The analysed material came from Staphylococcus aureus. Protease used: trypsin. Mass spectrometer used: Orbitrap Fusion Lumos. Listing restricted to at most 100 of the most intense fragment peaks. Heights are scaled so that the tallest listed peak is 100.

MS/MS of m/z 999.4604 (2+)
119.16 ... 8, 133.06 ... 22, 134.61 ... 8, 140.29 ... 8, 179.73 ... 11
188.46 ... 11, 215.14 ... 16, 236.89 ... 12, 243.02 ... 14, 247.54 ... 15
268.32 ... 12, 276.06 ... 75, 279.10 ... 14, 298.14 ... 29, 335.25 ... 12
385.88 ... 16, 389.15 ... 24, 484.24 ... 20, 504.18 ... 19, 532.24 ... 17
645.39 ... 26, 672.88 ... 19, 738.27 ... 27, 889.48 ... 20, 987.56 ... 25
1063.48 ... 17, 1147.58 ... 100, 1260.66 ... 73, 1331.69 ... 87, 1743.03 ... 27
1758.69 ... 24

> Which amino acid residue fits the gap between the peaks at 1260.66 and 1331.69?
The difference is 71.03, which corresponds to alanine (A), residue mass 71.04.

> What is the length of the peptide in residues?
17 residues in total.

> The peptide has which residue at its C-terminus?
Lysine, symbol K.

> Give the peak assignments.
276.06 b2 | 389.15 b3 | 504.18 b4 | 645.39 y6 | 738.27 b6 | 987.56 y9 | 1147.58 y10 | 1260.66 y11 | 1331.69 y12

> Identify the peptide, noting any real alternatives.
DC(cam)IDYALC(cam)VNEQGSLIK (0.90)